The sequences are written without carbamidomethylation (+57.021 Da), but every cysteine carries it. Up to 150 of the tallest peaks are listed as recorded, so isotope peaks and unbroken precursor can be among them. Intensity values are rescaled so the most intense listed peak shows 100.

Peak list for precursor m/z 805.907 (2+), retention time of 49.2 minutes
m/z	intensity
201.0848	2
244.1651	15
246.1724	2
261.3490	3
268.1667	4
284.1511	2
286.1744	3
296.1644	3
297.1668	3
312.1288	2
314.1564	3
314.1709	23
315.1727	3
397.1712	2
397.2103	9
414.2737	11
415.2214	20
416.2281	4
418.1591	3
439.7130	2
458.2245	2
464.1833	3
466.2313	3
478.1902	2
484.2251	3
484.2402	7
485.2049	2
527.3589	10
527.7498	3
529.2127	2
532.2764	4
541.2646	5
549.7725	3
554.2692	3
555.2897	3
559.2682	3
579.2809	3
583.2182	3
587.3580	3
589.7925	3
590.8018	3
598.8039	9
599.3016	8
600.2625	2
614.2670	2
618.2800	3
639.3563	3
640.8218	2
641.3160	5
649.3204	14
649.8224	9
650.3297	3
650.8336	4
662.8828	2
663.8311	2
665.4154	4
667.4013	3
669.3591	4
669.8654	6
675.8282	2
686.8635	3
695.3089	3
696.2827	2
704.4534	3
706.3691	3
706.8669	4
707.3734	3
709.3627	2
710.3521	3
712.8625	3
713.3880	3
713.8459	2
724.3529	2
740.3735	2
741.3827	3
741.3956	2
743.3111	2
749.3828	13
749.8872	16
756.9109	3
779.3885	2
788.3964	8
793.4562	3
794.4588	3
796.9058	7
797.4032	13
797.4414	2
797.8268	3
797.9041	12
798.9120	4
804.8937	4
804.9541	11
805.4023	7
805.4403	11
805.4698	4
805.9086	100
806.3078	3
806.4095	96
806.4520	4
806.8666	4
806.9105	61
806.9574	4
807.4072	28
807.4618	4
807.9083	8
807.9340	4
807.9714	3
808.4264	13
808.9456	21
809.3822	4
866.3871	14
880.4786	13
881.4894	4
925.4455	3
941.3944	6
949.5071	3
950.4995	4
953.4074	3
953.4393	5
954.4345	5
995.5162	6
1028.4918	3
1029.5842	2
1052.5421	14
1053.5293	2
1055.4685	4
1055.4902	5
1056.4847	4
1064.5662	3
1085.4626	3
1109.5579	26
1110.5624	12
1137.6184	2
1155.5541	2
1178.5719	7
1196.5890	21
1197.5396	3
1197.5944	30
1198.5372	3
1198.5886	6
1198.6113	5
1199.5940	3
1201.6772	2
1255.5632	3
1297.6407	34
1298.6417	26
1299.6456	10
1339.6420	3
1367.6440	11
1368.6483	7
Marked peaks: 244.1651 -> y2 +PK | 414.2737 -> y4 +GI | 527.3589 -> y5 +L | 793.4562 -> y7 +EH | 880.4786 -> y8 +S | 995.5162 -> y9 +D | 1052.5421 -> y10 +G | 1109.5579 -> y11 +G | 555.2897 -> y11++ | 1196.5890 -> y12 +S | 598.8039 -> y12++ | 1297.6407 -> y13 +T | 649.3204 -> y13++ | 749.3828 -> y15++ +SI | 201.0848 -> b2 +(+42.01)-AS | 314.1709 -> b3 +I | 415.2214 -> b4 +T | 559.2682 -> b6 +SG | 1197.5396 -> b12 | 1367.6440 -> b14 +GI | 1178.5719 -> y12-H2O | 589.7925 -> y12-H2O++ | 640.8218 -> y13-NH3++ | 740.3735 -> y15-H2O++ | 296.1644 -> b3-H2O | 397.2103 -> b4-H2O | 484.2402 -> b5-H2O | 541.2646 -> b6-H2O | 286.1744 -> a3 | 1339.6420 -> a14 | 796.9058 -> parent-H2O++ | 797.4032 -> parent-NH3++ | 805.9086 -> parent++ | 268.1667 -> internal-GIP | 315.1727 -> b3 13C | 416.2281 -> b4 13C | 599.3016 -> y12++ 13C | 649.8224 -> y13++ 13C | 650.3297 -> y13++ 13C2 | 650.8336 -> y13++ 13C3 | 749.8872 -> y15++ 13C | 794.4588 -> y7 13C | 797.9041 -> parent-NH3++ 13C | 806.4095 -> parent++ 13C | 806.9105 -> parent++ 13C2 | 807.4072 -> parent++ 13C3 | 881.4894 -> y8 13C | 1110.5624 -> y11 13C | 1197.5944 -> y12 13C | 1198.5372 -> b12 13C | 1198.5886 -> y12 13C2 | 1199.5940 -> y12 13C3 | 1298.6417 -> y13 13C | 1299.6456 -> y13 13C2 | 1368.6483 -> b14 13C
Interpretation: (+42.01)-ASITSGGDSEHLGIPK [99%]
PTMs: acetylation on the N-terminus
Monoisotopic mass: 1609.7948 Da
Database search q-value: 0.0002

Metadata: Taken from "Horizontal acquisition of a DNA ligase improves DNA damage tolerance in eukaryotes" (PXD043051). Sampled organism(s): Adineta vaga. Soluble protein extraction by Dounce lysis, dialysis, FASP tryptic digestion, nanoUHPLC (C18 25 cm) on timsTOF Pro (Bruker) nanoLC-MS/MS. Sample details: material: whole animal soluble protein extract. Cleavage enzyme: trypsin. Measurements were performed with timsTOF Pro as the instrument.